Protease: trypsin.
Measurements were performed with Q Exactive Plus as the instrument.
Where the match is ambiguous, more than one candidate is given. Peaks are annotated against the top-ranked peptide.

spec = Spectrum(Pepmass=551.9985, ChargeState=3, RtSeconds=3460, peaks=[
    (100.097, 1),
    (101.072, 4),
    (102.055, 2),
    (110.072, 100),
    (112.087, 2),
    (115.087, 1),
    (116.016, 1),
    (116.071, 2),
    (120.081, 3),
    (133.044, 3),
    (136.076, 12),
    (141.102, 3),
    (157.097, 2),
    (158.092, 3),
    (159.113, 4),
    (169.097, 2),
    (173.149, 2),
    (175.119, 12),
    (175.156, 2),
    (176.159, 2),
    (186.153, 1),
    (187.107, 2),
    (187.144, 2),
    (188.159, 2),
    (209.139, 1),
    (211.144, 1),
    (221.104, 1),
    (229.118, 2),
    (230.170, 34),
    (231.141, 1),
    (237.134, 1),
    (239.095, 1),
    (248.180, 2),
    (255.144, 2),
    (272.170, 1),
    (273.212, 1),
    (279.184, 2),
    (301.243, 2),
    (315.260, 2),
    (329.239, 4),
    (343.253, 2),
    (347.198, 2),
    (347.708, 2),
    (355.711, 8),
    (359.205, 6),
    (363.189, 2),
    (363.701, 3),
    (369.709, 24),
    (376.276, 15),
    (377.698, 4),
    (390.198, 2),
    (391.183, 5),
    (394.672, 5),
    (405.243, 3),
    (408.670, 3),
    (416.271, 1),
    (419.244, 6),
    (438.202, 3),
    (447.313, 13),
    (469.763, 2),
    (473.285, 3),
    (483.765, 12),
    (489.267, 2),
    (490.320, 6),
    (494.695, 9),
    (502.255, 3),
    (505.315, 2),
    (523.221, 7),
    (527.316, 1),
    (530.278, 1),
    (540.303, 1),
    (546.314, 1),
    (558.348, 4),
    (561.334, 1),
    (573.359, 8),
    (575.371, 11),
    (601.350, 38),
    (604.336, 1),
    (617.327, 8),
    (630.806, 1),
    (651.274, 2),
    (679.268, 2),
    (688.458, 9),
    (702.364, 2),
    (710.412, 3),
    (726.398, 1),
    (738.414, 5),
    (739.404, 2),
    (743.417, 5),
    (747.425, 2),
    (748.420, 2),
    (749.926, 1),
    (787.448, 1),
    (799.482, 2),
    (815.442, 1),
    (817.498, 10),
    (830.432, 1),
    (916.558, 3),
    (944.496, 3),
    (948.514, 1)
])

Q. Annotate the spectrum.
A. 101.072 (imm(Q)), 102.055 (imm(E)), 110.072 (imm(H)), 209.139 (int. HV-CO), 229.118 (int. VE), 230.170 (whole tag), 237.134 (int. HV), 301.243 (a1), 329.239 (b1), 369.709 (b5^2), 376.276 (y1), 416.271 (b2), 419.244 (b6^2), 447.313 (y2), 483.765 (b7^2), 527.316 (y7^2), 540.303 (b8^2), 546.314 (p-NH3^3), 558.348 (y3-NH3), 573.359 (a4), 575.371 (y3), 601.350 (b4), 604.336 (b9^2), 688.458 (y4), 710.412 (a5), 738.414 (b5), 799.482 (y5-H2O), 817.498 (y5), 916.558 (y6), 948.514 (b7-H2O)

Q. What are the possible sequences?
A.
  (tmt)-VSGQHVEIQAK(tmt): good

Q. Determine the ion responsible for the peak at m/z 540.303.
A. Peak m/z 540.303 -> b8^2: the first 8 residues (VSGQHVEI), charge 2+.

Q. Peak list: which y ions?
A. y1, y2, y3, y4, y5, y6 and y7.

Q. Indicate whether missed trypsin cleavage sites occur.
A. The peptide contains none.